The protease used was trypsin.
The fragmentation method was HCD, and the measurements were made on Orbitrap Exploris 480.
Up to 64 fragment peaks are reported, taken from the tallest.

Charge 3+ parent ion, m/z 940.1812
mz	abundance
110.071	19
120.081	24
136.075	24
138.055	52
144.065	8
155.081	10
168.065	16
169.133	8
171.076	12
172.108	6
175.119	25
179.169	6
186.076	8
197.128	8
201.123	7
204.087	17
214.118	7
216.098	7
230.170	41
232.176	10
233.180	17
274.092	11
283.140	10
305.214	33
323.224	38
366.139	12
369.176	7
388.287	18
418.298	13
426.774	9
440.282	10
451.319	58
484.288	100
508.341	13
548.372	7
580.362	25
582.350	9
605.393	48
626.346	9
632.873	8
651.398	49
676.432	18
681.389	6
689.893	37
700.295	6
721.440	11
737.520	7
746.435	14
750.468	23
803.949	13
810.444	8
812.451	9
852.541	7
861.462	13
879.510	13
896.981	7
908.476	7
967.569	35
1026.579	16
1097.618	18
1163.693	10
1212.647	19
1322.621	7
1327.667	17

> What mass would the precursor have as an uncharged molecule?
2817.522 Da, the result of (m/z minus 1.00728) times 3.

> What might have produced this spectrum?
[+304.2071]-K[+304.2071]DDPVTNLN[+0.9840]N[+0.9840]AFEVAEK[+304.2071]
Estimated probability: 99%

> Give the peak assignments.
120.081 Imm-F, 169.133 internal PV-CO, 197.128 internal PV, 201.123 internal VT, 216.098 internal TN, 305.214 intact tag, 426.774 b2^2, 451.319 y1, 484.288 b3^2, 580.362 y2, 582.350 b5^2, 632.873 b6^2, 651.398 y3, 689.893 b7^2, 737.520 b1, 746.435 b8^2, 750.468 y4, 803.949 b9^2, 852.541 b2, 861.462 b10^2, 879.510 y5, 896.981 b11^2, 967.569 b3, 1026.579 y6, 1097.618 y7, 1163.693 b5, 1212.647 y8, 1327.667 y9

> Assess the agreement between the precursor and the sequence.
Using the theoretical m/z of 940.1812, one obtains an error of 0.0 ppm.

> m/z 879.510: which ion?
Assignment for m/z 879.510: y5, i.e. the last 5 residues (EVAEK), charge 1+.

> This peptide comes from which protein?
Alpha-actinin-4 (ACTN4, O43707), residues 217 to 233.